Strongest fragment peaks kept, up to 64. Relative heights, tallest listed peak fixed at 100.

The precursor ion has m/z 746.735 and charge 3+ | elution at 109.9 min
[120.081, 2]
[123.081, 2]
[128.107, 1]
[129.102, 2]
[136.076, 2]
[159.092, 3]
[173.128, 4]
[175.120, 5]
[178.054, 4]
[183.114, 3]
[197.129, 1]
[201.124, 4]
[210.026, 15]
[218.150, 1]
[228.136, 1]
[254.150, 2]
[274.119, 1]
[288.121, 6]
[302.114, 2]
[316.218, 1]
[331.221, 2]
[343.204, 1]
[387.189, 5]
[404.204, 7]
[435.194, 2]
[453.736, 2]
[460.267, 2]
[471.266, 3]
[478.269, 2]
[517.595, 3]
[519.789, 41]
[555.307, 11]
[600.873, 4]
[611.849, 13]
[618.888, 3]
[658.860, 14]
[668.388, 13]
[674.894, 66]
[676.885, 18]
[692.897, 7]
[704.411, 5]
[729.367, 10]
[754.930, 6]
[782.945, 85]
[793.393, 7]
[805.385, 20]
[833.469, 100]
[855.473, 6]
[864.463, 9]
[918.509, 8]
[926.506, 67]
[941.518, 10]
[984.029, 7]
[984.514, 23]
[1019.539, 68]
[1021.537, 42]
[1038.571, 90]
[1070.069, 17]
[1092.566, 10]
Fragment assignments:
- 159.092: Imm-W
- 173.128: a2
- 175.120: y1
- 183.114: b2-H2O
- 201.124: b2
- 254.150: b3-H2O
- 274.119: int(DW-CO)
- 288.121: int(TAD)
- 302.114: int(DW)
- 331.221: y2
- 387.189: b4
- 460.267: y3
- 471.266: y8 2+
- 519.789: y9 2+
- 555.307: y10 2+
- 611.849: y11 2+
- 668.388: y12 2+
- 782.945: y15 2+
- 833.469: y16 2+
- 926.506: y17 2+
- 941.518: y8
- 984.029: y18 2+
- 1019.539: y19 2+
- 1021.537: y9-NH3
- 1038.571: y9
- 1070.069: y20 2+
Best hit: VTADWTGTAILAPPGVVEERR, probability 99%
Backbone bonds with an ion: 14 of 20 | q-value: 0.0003 | Precursor neutral mass: 2237.183 Da | Order not fixed by the main ion series: G7-A9, P14-E18

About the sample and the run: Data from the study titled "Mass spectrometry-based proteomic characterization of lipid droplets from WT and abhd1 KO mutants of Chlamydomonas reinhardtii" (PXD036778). The analysed material came from Chlamydomonas reinhardtii. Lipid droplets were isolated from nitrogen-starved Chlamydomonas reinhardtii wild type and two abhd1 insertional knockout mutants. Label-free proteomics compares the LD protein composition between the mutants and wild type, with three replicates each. Recorded for this sample: material: isolated lipid droplets; treatment: nitrogen starvation; genotype: wild type. Protein cleavage by trypsin. Instrument of acquisition: Q Exactive HF.